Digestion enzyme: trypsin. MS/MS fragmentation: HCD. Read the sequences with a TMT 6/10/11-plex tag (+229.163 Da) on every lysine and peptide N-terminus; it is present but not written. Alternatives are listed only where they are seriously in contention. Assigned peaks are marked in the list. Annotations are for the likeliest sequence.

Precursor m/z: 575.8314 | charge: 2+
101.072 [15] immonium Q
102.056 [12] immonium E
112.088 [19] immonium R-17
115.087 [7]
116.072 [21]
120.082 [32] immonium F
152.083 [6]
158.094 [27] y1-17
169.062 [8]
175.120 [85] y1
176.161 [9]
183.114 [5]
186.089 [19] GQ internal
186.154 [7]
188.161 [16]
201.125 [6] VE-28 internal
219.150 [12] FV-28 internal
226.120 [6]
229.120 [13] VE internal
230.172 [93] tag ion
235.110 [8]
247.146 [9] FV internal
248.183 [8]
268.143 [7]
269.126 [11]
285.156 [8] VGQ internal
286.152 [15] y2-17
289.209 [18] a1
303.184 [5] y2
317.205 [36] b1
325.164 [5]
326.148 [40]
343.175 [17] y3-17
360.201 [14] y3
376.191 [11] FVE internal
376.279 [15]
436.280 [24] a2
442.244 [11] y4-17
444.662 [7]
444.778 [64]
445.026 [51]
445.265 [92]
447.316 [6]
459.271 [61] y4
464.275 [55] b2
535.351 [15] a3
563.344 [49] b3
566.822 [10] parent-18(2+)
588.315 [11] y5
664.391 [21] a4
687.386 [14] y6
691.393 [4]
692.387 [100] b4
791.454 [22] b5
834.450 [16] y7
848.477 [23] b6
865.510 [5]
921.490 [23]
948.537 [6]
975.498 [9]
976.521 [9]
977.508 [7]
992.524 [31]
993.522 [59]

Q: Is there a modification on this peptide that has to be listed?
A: No, none.

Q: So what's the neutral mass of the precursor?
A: Mass (neutral) 1149.648 Da, computed as (m/z − 1.00728) × 2.

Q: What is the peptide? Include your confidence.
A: SFVEVGQR (prob. 0.99)

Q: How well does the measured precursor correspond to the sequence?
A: The deviation from the calculated m/z of 575.8245 is +11.9 ppm.